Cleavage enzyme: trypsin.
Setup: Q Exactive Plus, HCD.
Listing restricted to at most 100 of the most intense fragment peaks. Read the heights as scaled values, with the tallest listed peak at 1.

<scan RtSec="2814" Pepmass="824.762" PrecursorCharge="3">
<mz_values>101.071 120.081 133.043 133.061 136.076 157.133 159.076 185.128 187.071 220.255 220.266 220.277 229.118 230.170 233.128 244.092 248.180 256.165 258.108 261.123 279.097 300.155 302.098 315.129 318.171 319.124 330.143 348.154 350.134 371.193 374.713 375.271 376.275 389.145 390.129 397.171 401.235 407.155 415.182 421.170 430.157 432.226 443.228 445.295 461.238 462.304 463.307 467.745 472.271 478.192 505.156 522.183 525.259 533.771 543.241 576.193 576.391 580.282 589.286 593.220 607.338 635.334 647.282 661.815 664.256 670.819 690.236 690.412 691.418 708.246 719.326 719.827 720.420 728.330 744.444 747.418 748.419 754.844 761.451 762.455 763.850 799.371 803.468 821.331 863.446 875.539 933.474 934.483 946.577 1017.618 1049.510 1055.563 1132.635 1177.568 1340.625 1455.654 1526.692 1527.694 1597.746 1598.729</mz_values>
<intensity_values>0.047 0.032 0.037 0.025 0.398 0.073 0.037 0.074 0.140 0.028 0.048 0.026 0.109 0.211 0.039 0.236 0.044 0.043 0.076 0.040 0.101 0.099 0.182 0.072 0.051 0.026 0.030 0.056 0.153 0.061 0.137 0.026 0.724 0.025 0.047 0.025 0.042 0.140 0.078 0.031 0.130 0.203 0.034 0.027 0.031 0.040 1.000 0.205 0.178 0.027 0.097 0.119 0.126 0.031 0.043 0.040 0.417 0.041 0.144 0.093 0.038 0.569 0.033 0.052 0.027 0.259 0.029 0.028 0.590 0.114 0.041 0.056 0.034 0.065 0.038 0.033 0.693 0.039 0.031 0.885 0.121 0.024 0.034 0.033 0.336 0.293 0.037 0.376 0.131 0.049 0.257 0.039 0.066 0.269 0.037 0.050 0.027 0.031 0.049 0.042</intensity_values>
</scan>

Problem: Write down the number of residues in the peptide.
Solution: Its length is 19 residues.

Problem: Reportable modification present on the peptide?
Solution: Yes. The peptide carries the following: a TMT 6/10/11-plex tag on the N-terminus and a TMT 6/10/11-plex tag on K19.

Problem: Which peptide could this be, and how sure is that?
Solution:
1) [TMT6plex]-GNAYIDADQYDAAIADLSK[TMT6plex] [0.99]

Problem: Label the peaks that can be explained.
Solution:
ion	m/z
y1	376.275
y2	463.307
y3	576.391
y4	691.418
y5	762.455
y6	875.539
y7	946.577
y8	1017.618
y9	1132.635
b2	401.235
b3	472.271
b4	635.334
b5	748.419
b6	863.446
b7	934.483
b8	1049.510
b9	1177.568
b10	1340.625
b11	1455.654
b12	1526.692
b13	1597.746
y2-H2O	445.295
y5-H2O	744.444
a4	607.338
a5	720.420
internal AI-CO	157.133
internal DA-CO	159.076
internal AI	185.128
internal DA	187.071
internal ID	229.118
internal DQ	244.092
internal AAI	256.165
internal DAA	258.108
internal YD	279.097
internal IDA	300.155
internal DAD	302.098
internal ADQ	315.129
internal YDA	350.134
internal DAAI	371.193
internal DQY	407.155
internal IDAD	415.182
internal YDAA	421.170
internal DADQ	430.157
internal ADQY	478.192
internal DQYD	522.183
Q immonium	101.071
Y immonium	136.076
tag ion	230.170
b12 M+1	1527.694

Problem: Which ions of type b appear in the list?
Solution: b2, b3, b4, b5, b6, b7, b8, b9, b10, b11, b12 and b13.

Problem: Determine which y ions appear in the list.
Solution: y1, y2, y3, y4, y5, y6, y7, y8 and y9.

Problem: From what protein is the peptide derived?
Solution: Tetratricopeptide repeat protein (DQK91_09365, A0A6P1ZHP8), residues 176 to 194.